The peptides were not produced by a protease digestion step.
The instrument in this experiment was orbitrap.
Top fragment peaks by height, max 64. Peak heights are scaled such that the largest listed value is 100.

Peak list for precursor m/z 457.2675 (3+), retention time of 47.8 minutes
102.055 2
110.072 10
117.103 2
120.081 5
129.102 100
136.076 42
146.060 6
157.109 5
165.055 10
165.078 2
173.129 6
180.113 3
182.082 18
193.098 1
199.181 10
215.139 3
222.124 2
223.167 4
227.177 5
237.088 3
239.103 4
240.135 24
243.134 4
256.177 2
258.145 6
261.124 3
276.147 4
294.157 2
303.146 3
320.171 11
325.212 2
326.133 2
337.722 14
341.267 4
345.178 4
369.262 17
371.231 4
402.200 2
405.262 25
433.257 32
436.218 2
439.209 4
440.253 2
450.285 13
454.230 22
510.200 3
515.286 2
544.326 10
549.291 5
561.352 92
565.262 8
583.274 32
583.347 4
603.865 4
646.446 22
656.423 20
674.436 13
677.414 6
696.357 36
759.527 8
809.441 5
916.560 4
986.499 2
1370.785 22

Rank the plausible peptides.
RYLKIIEKSGY
Confidence: 0.99
Competing matches: nothing close

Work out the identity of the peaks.
102.06 imm E
136.08 imm Y
182.08 y1
199.18 internal II-CO
215.14 internal IE-CO
227.18 internal II
239.10 y2
240.14 internal EK-H2O
243.13 internal IE
258.15 internal EK
303.15 b2-NH3
320.17 b2
326.13 y3
337.72 b5^2
345.18 internal EKS
371.23 internal IEK
402.20 internal EKSG
405.26 a3
433.26 b3
436.22 y4-H2O
454.23 y4
544.33 b4-NH3
561.35 b4
565.26 y5-H2O
583.27 y5
646.45 a5
656.42 b5-H2O
674.44 b5
696.36 y6
809.44 y7
916.56 b7